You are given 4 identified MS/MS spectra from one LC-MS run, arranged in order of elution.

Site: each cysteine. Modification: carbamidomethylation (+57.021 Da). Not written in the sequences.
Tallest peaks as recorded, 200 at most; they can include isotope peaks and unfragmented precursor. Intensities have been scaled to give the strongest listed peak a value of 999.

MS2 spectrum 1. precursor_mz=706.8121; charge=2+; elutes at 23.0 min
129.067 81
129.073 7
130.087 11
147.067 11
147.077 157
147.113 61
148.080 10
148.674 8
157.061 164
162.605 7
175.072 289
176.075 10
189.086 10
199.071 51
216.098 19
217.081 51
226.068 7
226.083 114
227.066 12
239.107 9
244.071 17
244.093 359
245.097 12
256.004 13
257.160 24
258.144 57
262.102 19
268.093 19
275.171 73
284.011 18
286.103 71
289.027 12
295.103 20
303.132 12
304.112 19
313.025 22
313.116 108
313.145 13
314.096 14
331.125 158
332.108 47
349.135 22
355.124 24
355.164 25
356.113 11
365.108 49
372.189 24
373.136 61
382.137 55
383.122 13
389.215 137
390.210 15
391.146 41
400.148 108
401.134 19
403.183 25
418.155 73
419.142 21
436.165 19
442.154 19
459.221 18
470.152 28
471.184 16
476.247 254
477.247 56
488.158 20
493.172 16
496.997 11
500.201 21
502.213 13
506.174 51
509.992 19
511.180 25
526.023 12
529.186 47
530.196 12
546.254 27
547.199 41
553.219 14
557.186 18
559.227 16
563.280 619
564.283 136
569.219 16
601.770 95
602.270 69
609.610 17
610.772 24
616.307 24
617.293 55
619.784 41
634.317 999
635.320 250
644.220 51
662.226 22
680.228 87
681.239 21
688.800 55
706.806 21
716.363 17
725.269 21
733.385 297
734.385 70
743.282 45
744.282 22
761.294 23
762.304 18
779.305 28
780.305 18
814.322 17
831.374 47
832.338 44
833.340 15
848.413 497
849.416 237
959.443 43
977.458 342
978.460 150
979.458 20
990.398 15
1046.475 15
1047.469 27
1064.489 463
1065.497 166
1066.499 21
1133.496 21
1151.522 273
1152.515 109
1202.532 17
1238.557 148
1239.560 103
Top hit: SSSSSEDVASSNQK (confidence 99%)
Modifications: none
Molecular formula: C53H89N17O28
Intensity explained: 79%
Assignments: 130.087 y1-NH3, 147.077 a2, 147.113 y1, 148.080 a2 13C, 157.061 b2-H2O, 175.072 b2, 176.075 b2 13C, 189.086 int. SE-CO, 199.071 int. SE-H2O, 217.081 int. SE, 244.093 b3-H2O, 245.097 b3-H2O 13C, 257.160 y2-H2O, 258.144 y2-NH3, 262.102 b3, 275.171 y2, 286.103 int. SSE-H2O, 304.112 int. SSE, 314.096 int. SED-H2O, 331.125 b4-H2O, 332.108 int. SED, 349.135 b4, 372.189 y3-NH3, 389.215 y3, 391.146 int. SSSE, 418.155 b5-H2O, 419.142 int. SSED, 436.165 b5, 459.221 y4-NH3, 476.247 y4, 477.247 y4 13C, 546.254 y5-NH3, 547.199 b6-H2O, 563.280 y5, 564.283 y5 13C, 610.772 y12-H2O^2, 616.307 y6-H2O, 617.293 y6-NH3, 619.784 y12^2, 634.317 y6, 635.320 y6 13C, 662.226 b7-H2O, 716.363 y7-NH3, 733.385 y7, 734.385 y7 13C, 761.294 b8-H2O, 762.304 b8-H2O 13C, 779.305 b8, 780.305 b8 13C, 832.338 b9-H2O, 833.340 b9-H2O 13C, 848.413 y8, 849.416 y8 13C, 959.443 y9-H2O, 977.458 y9, 978.460 y9 13C, 979.458 y9 13C2, 1046.475 y10-H2O, 1047.469 y10-NH3, 1064.489 y10, 1065.497 y10 13C, 1066.499 y10 13C2, 1133.496 y11-H2O, 1151.522 y11, 1238.557 y12, 1239.560 y12 13C

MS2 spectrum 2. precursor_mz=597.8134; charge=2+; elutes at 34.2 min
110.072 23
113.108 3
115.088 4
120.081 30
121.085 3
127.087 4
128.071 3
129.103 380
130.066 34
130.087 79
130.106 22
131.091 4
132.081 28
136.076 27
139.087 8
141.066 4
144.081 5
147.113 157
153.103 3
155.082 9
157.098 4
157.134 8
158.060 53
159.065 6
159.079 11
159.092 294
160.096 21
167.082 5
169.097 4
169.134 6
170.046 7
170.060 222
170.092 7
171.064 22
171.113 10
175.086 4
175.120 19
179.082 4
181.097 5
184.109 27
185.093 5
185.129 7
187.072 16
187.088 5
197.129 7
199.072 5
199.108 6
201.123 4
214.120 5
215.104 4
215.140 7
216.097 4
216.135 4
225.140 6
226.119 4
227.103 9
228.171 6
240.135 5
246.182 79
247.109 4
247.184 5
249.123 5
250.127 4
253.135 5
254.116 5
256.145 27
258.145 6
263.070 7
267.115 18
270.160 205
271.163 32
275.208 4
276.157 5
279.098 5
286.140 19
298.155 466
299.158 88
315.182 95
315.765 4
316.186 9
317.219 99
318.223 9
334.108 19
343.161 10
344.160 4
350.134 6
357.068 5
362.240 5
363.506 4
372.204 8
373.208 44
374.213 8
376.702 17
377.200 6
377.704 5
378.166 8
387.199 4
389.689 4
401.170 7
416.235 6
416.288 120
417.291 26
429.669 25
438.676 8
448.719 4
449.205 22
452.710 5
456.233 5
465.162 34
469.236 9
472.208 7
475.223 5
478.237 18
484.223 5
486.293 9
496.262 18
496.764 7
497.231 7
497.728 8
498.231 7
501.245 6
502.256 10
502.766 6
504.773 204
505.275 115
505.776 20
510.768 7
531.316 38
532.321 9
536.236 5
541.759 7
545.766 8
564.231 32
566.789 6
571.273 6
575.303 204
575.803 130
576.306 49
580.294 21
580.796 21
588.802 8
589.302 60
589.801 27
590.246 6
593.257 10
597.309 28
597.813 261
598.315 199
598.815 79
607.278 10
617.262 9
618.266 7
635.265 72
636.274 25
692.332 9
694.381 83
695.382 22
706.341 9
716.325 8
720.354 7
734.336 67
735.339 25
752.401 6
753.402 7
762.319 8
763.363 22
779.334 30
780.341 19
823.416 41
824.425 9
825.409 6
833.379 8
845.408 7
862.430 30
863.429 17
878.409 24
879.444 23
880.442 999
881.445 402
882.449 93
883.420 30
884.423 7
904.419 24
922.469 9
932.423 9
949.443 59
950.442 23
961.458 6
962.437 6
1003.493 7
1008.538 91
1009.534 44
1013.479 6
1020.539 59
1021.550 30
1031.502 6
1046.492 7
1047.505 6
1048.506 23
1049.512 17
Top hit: WKGQ[+0.9840]YDVAVK (confidence 99%)
Modifications: deamidation on Q4
Molecular formula: C56H83N13O16
Intensity explained: 69%
Assignments: 129.103 y1-H2O, 130.087 y1-NH3, 130.106 y1-H2O 13C, 131.091 y1-NH3 13C, 136.076 Imm-Y, 147.113 y1, 159.092 Imm-W, 160.096 Imm-W 13C, 171.113 int. VA, 187.072 int. GQ[+0.9840], 215.104 int. DV, 228.171 y2-H2O, 246.182 y2, 247.184 y2 13C, 279.098 int. YD, 286.140 int. DVA, 298.155 b2-NH3, 299.158 b2-NH3 13C, 315.182 b2, 316.186 b2 13C, 317.219 y3, 318.223 y3 13C, 350.134 int. GQ[+0.9840]Y, 372.204 b3, 378.166 int. YDV, 416.288 y4, 417.291 y4 13C, 449.205 int. YDVA, 465.162 int. GQ[+0.9840]YD, 475.223 b8^2, 484.223 b4-NH3, 496.262 y9-NH3^2, 496.764 y9-NH3^2 13C, 501.245 b4, 504.773 y9^2, 505.275 y9^2 13C, 505.776 y9^2 13C2, 531.316 y5, 532.321 y5 13C, 588.802 parent-H2O^2, 589.302 parent-NH3^2, 589.801 parent-NH3^2 13C, 597.813 parent^2, 598.315 parent^2 13C, 598.815 parent^2 13C2, 694.381 y6, 695.382 y6 13C, 779.334 b6, 780.341 b6 13C, 823.416 y7, 824.425 y7 13C, 862.430 y8-H2O, 863.429 y8-H2O 13C, 878.409 b7, 880.442 y8, 881.445 y8 13C, 882.449 y8 13C2, 932.423 b8-NH3, 949.443 b8, 950.442 b8 13C, 1008.538 y9, 1009.534 y9 13C, 1048.506 b9, 1049.512 b9 13C

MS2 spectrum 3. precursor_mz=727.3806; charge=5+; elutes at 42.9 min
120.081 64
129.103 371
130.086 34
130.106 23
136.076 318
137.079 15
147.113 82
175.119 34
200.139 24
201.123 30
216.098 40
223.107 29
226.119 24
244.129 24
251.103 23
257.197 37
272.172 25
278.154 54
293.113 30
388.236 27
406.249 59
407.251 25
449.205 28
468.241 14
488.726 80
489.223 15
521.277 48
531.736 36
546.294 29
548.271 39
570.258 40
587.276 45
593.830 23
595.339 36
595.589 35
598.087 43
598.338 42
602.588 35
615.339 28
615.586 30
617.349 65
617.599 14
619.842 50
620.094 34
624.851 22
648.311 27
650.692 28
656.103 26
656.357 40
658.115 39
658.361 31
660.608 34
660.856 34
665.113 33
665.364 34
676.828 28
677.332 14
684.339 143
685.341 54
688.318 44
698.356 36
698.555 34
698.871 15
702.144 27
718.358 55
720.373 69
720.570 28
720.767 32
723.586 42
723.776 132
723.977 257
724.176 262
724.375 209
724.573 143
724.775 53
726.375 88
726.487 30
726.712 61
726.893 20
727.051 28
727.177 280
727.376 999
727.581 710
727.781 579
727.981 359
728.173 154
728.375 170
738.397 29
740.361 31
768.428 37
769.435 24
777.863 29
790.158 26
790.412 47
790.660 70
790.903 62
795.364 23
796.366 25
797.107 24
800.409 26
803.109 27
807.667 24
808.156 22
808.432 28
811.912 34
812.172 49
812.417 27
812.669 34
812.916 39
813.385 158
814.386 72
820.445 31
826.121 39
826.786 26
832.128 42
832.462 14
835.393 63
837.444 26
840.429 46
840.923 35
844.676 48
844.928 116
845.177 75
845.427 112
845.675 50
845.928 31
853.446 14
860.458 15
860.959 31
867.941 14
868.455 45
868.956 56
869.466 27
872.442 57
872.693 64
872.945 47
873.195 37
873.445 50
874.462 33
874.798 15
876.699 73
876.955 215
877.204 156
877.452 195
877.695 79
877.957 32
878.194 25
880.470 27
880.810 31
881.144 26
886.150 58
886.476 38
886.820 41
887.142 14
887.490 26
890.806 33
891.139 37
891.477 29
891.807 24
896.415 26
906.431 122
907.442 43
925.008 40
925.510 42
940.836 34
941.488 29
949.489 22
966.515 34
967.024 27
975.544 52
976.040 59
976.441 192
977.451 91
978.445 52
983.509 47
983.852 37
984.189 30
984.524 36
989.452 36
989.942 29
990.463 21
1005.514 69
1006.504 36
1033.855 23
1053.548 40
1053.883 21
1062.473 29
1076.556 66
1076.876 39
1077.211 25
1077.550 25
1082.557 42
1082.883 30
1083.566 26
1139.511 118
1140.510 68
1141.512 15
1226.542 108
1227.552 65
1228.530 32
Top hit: KKMSPNNYKERLFVLTKTNLSYYEYDKMK picked at isotope +1 (confidence 85%) or another sequence or form (confidence 15%)
Modifications: none
Molecular formula: C165H259N41O47S2
Intensity explained: 49%
Assignments: 120.081 Imm-F, 129.103 b2^2, 130.086 b3^3, 136.076 Imm-Y, 137.079 Imm-Y 13C, 147.113 y1, 257.197 b2, 278.154 y2, 388.236 b3, 406.249 y3, 407.251 y3 13C, 488.726 y7^2, 521.277 y4, 546.294 b9^2, 570.258 y8^2, 650.692 b16^3, 684.339 y5, 685.341 y5 13C, 723.586 parent-H2O^5, 723.776 parent-NH3^5, 723.977 parent-NH3^5 13C, 724.176 parent-NH3^5 13C2, 724.375 parent-NH3^5 13C3, 727.177 parent^5, 727.376 parent^5 13C, 727.581 parent^5 13C2, 727.781 parent^5 13C3, 777.863 y12^2, 795.364 y6-H2O, 796.366 y6-NH3, 800.409 b7, 813.385 y6, 814.386 y6 13C, 886.150 b22^3, 925.008 b15^2, 925.510 b15^2 13C, 975.544 b16^2, 976.040 b16^2 13C, 976.441 y7, 977.451 y7 13C, 983.509 b24^3, 983.852 b24^3 13C, 984.189 b24^3 13C2, 984.524 b24^3 13C3, 1139.511 y8, 1140.510 y8 13C, 1141.512 y8 13C2, 1226.542 y9, 1227.552 y9 13C

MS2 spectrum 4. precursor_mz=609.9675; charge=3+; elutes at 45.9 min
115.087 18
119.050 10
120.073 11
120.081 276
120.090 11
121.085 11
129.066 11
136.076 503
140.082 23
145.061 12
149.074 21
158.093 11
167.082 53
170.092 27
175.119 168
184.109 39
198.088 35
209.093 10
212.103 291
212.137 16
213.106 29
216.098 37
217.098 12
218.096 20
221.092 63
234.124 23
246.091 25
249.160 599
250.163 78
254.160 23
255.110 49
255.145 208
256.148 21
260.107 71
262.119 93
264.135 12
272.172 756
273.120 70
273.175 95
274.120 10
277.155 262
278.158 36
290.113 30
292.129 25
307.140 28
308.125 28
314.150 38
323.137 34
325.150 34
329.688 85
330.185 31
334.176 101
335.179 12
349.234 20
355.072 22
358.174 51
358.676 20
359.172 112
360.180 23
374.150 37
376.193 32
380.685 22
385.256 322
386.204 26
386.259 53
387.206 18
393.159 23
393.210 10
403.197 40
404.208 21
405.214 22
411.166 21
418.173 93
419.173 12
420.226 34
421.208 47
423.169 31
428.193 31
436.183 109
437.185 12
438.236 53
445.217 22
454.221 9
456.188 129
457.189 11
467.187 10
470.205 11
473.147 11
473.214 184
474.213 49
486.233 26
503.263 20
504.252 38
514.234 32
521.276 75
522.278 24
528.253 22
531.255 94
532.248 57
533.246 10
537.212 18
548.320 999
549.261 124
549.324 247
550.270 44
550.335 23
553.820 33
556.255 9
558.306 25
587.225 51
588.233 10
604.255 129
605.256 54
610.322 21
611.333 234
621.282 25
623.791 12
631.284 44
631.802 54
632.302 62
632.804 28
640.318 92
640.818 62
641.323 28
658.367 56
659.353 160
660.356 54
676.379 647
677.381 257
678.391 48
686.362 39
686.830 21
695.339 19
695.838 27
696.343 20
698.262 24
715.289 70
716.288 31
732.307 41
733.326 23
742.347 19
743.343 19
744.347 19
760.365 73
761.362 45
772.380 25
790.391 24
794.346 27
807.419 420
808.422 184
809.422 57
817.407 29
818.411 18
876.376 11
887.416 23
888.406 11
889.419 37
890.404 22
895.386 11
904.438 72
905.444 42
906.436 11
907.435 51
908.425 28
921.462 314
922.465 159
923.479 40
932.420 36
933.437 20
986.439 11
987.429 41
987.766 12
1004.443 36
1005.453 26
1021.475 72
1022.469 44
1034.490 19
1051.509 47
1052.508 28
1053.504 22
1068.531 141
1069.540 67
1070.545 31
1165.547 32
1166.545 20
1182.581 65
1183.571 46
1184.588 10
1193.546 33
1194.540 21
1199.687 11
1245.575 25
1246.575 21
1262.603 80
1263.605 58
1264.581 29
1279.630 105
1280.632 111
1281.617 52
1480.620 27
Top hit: IYGSQPNFNMQYIPR (confidence 99%)
Modifications: none
Molecular formula: C83H122N22O23S
Intensity explained: 77%
Assignments: 120.081 Imm-F, 121.085 Imm-F 13C, 136.076 Imm-Y, 145.061 int. GS, 158.093 y1-NH3, 175.119 y1, 184.109 int. PN-CO, 198.088 int. SQ-H2O, 212.103 int. PN, 213.106 int. PN 13C, 216.098 int. SQ, 218.096 int. NM-CO, 221.092 int. YG, 234.124 int. NF-CO, 246.091 int. NM, 249.160 a2, 250.163 a2 13C, 254.160 y2-H2O, 255.110 int. GSQ-H2O, 255.145 y2-NH3, 256.148 y2-NH3 13C, 260.107 int. MQ, 262.119 int. NF, 264.135 int. QY-CO, 272.172 y2, 273.120 int. GSQ, 273.175 y2 13C, 274.120 int. GSQ 13C, 277.155 b2, 278.158 b2 13C, 290.113 int. YGS-H2O, 292.129 int. QY, 308.125 int. YGS, 334.176 b3, 335.179 b3 13C, 359.172 int. PNF, 374.150 int. NMQ, 385.256 y3, 386.259 y3 13C, 393.159 int. FNM, 403.197 b4-H2O, 405.214 int. QYI, 421.208 b4, 423.169 int. MQY, 436.183 int. YGSQ, 437.185 int. YGSQ 13C, 473.214 int. PNFN, 474.213 int. PNFN 13C, 531.255 b5-H2O, 537.212 int. NMQY, 548.320 y4, 549.324 y4 13C, 604.255 int. PNFNM, 605.256 int. PNFNM 13C, 631.802 y10-NH3^2, 632.302 y10-NH3^2 13C, 632.804 y10-NH3^2 13C2, 640.318 y10^2, 640.818 y10^2 13C, 641.323 y10^2 13C2, 659.353 y5-NH3, 660.356 y5-NH3 13C, 676.379 y5, 677.381 y5 13C, 678.391 y5 13C2, 695.838 y11-NH3^2, 696.343 y11-NH3^2 13C, 742.347 b7-H2O, 760.365 b7, 761.362 b7 13C, 790.391 y6-NH3, 807.419 y6, 808.422 y6 13C, 809.422 y6 13C2, 889.419 b8-H2O, 890.404 b8-NH3, 904.438 y7-NH3, 905.444 y7-NH3 13C, 907.435 b8, 921.462 y7, 922.465 y7 13C, 1004.443 b9-NH3, 1005.453 b9-NH3 13C, 1021.475 b9, 1051.509 y8-NH3, 1052.508 y8-NH3 13C, 1053.504 y8-NH3 13C2, 1068.531 y8, 1069.540 y8 13C, 1070.545 y8 13C2, 1165.547 y9-NH3, 1166.545 y9-NH3 13C, 1182.581 y9, 1262.603 y10-NH3, 1263.605 y10-NH3 13C, 1279.630 y10, 1280.632 y10 13C

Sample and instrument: In terms of species, the sample is from Homo sapiens. Proteins were subjected to digestion with trypsin. Fragmentation by HCD.